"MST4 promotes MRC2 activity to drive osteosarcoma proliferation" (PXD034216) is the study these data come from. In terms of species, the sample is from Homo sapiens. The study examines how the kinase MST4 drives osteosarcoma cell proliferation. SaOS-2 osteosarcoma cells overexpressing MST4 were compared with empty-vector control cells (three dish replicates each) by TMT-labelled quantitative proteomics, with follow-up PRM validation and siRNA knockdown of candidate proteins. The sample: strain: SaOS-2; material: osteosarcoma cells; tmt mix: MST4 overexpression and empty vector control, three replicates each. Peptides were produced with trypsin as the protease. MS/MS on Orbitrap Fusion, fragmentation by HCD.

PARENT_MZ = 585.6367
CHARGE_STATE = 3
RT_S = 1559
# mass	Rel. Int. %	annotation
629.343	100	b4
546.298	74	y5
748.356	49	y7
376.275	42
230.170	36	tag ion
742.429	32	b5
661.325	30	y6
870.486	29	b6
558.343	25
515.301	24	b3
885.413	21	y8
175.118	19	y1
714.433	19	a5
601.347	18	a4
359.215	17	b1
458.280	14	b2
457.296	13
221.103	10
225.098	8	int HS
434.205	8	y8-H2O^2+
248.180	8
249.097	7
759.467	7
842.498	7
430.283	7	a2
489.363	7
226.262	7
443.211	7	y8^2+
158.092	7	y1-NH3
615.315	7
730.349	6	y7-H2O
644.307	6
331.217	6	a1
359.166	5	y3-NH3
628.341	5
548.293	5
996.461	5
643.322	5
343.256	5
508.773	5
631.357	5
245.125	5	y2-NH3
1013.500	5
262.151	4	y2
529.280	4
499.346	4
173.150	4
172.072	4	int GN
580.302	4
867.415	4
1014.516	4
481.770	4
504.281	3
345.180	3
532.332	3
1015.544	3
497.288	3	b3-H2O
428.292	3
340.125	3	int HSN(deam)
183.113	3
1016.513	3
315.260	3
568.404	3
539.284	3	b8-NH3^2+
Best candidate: (tmt)-EVGNLQHSN(deam)GLNSR
How sure: 99%
Modified residues: a TMT 6/10/11-plex tag on the N-terminus and deamidation on N9
Error: -1.6 ppm
Intensity explained: 70%
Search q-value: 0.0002
Observed mass: 1753.888 Da
Order not fixed by the main ion series: G10-N12